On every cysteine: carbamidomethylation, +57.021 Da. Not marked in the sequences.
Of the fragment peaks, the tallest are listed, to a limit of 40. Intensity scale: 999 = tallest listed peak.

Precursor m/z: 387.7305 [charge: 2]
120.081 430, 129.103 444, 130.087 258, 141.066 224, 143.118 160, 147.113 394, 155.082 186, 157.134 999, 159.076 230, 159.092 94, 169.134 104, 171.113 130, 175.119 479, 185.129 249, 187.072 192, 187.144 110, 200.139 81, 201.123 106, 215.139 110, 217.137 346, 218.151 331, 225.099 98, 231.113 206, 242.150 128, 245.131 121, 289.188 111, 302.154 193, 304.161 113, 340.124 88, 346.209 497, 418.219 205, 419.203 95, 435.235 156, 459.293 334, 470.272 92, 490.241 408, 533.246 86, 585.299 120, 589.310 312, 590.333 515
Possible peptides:
1) ALMIGAAK: 99%
Modified residues: none
Elemental formula: C34H63N9O9S
Calculated mass: 773.4469 Da
Explained intensity: 49%
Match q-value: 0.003
Precursor neutral mass: 773.446 Da
Residues whose order the peaks leave open: A1-L2
Explained peaks:
157.134 a2
590.333 y6
346.209 y4
129.103 y1-H2O
147.113 y1
459.293 y5
218.151 y2
130.087 y1-NH3
185.129 b2
302.154 MIG internal
242.150 IGA internal
289.188 y3
201.123 y2-NH3
200.139 y2-H2O

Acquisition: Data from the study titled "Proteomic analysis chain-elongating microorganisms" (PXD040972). Experimental condition: organism: Clostridium kluyveri-dominated enrichment culture; material: cell pellet; medium: mineral medium. Cleavage enzyme: trypsin. Spectra were acquired by HCD fragmentation; the instrument was Q Exactive.